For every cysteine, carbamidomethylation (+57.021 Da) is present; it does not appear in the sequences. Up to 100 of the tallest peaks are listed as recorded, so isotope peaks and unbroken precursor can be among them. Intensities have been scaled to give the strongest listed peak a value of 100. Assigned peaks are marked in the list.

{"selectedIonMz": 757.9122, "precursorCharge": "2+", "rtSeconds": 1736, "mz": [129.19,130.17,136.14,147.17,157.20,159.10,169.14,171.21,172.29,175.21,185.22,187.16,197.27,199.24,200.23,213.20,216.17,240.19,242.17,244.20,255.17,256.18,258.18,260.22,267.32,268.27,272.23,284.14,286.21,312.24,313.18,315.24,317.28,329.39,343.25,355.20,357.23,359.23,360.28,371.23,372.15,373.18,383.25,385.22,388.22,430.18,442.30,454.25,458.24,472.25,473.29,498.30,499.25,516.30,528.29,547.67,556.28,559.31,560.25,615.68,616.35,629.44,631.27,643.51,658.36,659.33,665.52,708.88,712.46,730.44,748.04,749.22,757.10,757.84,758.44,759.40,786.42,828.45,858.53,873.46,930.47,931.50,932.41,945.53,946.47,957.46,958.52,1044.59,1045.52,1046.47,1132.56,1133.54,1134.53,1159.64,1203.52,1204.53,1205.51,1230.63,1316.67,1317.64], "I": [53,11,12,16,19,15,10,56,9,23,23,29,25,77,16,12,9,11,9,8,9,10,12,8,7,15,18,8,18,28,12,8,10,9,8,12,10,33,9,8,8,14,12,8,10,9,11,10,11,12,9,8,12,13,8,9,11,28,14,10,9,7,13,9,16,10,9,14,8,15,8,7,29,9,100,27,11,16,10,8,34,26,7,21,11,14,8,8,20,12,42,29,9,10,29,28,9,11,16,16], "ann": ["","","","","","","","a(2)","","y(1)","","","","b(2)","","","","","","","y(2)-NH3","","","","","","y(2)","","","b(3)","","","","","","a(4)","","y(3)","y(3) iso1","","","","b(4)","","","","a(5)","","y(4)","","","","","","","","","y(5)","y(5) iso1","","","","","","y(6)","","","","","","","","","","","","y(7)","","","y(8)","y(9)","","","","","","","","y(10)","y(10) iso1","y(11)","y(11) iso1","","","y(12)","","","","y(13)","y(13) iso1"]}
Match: VVLASN(deam)GSQVTVSPR, 0.90
Calculated monoisotopic mass: 1513.8100 Da | Cleavages seen: 13 of 14 | Neutral mass: 1513.810 Da | Residues the ladder does not order: none

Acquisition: The sample material stems from Escherichia coli. Conditions of this sample: material: cell pellet; medium: Mueller-Hinton II broth; time: overnight culture. Proteins were subjected to digestion with trypsin. Measured on Orbitrap Fusion Lumos (HCD). MS2 resolution: low (0.5 m/z tolerance).